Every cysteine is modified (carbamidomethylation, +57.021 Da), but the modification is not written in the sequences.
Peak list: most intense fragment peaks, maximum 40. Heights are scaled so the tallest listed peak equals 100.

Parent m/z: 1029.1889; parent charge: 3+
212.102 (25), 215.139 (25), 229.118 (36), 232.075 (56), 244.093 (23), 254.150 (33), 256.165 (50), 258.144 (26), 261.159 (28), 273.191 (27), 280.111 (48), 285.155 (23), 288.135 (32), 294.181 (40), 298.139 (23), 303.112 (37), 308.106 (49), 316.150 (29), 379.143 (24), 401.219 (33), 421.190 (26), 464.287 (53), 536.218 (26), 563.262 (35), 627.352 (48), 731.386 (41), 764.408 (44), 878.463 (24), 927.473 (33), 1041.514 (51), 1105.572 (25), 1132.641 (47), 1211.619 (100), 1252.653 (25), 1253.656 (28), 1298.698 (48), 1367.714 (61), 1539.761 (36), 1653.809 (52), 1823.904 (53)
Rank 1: LAACFLDSIASLGLNGDGVGLNYHYGLFK (high)
Modified residues: only the fixed ones
Calculated monoisotopic mass: 3084.5379 Da
Intensity explained: 71%
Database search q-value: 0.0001
Labelled peaks:
212.102 25 n/a
215.139 25 n/a
229.118 36 int(LD)
232.075 56 int(AC)
244.093 23 n/a
254.150 33 n/a
256.165 50 b3
258.144 26 int(SLG)
261.159 28 int(FL)
273.191 27 n/a
280.111 48 int(CF-CO)
285.155 23 int(GLN)
288.135 32 n/a
294.181 40 y2
298.139 23 int(LDS-H2O)
303.112 37 int(AAC)
308.106 49 int(CF)
316.150 29 int(LDS)
379.143 24 int(ACF)
401.219 33 n/a
421.190 26 int(CFL)
464.287 53 y4
536.218 26 int(CFLD)
563.262 35 b5
627.352 48 y5
731.386 41 n/a
764.408 44 y6
878.463 24 n/a
927.473 33 y7
1041.514 51 y8
1105.572 25 n/a
1132.641 47 n/a
1211.619 100 y10
1252.653 25 n/a
1253.656 28 n/a
1298.698 48 n/a
1367.714 61 y12
1539.761 36 y14
1653.809 52 y15
1823.904 53 y17

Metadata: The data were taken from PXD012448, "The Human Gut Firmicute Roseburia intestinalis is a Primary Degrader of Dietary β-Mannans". The analysed material came from Roseburia intestinalis L1-82. Sample conditions: strain: L1-82; genome: PRJNA30005; medium: YCFA with 0.5% glucose; time: mid-exponential phase. The peptides result from digestion with trypsin. Spectra were acquired by HCD fragmentation; the instrument was Q Exactive.